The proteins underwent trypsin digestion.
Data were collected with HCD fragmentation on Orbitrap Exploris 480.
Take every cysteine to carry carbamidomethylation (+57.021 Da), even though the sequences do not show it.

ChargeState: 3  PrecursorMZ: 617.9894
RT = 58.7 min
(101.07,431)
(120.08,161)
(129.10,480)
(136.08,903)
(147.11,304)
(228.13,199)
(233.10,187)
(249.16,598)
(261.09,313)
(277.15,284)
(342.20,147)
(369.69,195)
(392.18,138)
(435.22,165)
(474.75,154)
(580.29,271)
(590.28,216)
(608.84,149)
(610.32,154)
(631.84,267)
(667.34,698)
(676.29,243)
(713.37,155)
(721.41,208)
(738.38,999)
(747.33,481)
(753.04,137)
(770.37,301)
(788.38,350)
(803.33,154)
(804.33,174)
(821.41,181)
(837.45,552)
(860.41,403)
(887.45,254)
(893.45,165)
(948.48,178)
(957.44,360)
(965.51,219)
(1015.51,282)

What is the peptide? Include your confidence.
LPTDYPTVQVAGGYKDK (confidence 0.99)

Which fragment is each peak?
{"imm(Q)": 101.07, "y1-18": 129.10, "imm(Y)": 136.08, "y1": 147.11, "internal VQ": 228.13, "y4^2": 277.15, "y7^2": 369.69, "y9-17^2": 474.75, "y16^3": 580.29, "b5": 590.28, "y5": 610.32, "y12^2": 631.84, "y6": 667.34, "y13^2": 713.37, "y7": 738.38, "b7-18": 770.37, "b7": 788.38, "y15^2": 821.41, "y8": 837.45, "b8": 887.45, "y9-17": 948.48, "y9": 965.51, "b9": 1015.51}